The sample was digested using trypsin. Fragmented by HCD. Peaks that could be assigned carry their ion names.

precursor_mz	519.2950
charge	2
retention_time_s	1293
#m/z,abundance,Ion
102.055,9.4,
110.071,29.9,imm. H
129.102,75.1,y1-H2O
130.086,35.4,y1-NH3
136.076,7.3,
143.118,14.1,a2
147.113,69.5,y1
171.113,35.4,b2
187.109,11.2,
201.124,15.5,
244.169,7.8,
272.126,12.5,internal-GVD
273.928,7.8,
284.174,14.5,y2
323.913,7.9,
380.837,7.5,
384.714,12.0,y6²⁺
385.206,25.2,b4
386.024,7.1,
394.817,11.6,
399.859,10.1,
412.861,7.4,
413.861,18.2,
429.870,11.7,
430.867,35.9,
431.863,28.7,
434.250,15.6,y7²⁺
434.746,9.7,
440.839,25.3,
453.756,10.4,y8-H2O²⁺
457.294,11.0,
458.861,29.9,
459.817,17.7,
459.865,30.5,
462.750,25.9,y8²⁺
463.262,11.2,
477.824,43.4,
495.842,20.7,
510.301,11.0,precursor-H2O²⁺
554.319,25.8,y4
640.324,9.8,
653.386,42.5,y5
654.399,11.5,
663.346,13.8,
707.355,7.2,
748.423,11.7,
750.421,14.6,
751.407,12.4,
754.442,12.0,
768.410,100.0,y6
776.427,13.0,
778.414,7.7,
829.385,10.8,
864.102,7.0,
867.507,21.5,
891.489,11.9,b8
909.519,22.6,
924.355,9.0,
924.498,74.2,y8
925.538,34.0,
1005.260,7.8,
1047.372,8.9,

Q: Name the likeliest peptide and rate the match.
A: LGVDVNRHK [0.99]

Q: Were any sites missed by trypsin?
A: Count: 1. Location: after R7.

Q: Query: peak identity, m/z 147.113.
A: The signal at m/z 147.113 is annotated y1: the last residue (K), charge 1+.